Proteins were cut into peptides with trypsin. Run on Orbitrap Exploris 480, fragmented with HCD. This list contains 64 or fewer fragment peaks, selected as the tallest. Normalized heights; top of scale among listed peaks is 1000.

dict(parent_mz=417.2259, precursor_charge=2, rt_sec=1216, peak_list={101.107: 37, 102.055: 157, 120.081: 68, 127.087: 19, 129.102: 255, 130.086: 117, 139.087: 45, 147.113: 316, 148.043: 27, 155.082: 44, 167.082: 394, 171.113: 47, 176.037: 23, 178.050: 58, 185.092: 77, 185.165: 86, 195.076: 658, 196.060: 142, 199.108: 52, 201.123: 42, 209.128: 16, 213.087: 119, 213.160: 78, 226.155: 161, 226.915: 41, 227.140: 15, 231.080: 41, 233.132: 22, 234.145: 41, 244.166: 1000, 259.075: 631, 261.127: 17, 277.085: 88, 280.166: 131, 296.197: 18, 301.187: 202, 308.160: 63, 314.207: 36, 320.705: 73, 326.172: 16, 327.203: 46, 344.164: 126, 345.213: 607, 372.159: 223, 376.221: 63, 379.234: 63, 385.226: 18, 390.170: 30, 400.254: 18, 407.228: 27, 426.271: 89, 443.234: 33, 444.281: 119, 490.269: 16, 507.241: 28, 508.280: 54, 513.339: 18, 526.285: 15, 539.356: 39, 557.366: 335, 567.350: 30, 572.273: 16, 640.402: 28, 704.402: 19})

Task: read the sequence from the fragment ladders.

The neutral mass is 832.437 Da for the 2+ precursor at m/z 417.2259.

The y series is read from the C-terminus and starts from water plus a proton (19.018):
y1 147.113: +128.095 = K
y2 244.166: +97.053 = P
y3 345.213: +101.047 = T
y4 444.281: +99.068 = V
y5 557.366: +113.085 = L/I
y6 704.402: +147.036 = M(+15.99)
Spacing between the final y ion and MH+: 129.04 = E

Series: b; read from: N-terminus; start: a proton (1.007):
b2 277.085: +276.078 = tentatively E + M(+15.99), order unknown
b3 390.170: +113.085 = L/I

EM(ox)LVTPK is the matched peptide, and its calculated mass is 832.436 Da. The mass differences alone cannot distinguish L from I.

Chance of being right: 99%
Fragment matches:
101.107 immonium K
102.055 a(1)+
129.102 y(1)-H2O+
130.086 y(1)-NH3+
147.113 y(1)+
171.113 TP-CO internal
185.165 LV-CO internal
199.108 TP internal
201.123 VT internal
213.087 b(2)-CH4SO+
213.160 LV internal
226.155 y(2)-H2O+
227.140 y(2)-NH3+
233.132 M(ox)L-CO internal
244.166 y(2)+
259.075 b(2)-H2O+
261.127 M(ox)L internal
277.085 b(2)+
296.197 LVT-H2O internal
314.207 LVT internal
326.172 b(3)-CH4SO+
327.203 y(3)-H2O+
345.213 y(3)+
372.159 b(3)-H2O+
385.226 prec-CH4SO++
390.170 b(3)+
426.271 y(4)-H2O+
444.281 y(4)+
526.285 b(5)-CH4SO+
539.356 y(5)-H2O+
557.366 y(5)+
572.273 b(5)-H2O+
640.402 y(6)-CH4SO+
704.402 y(6)+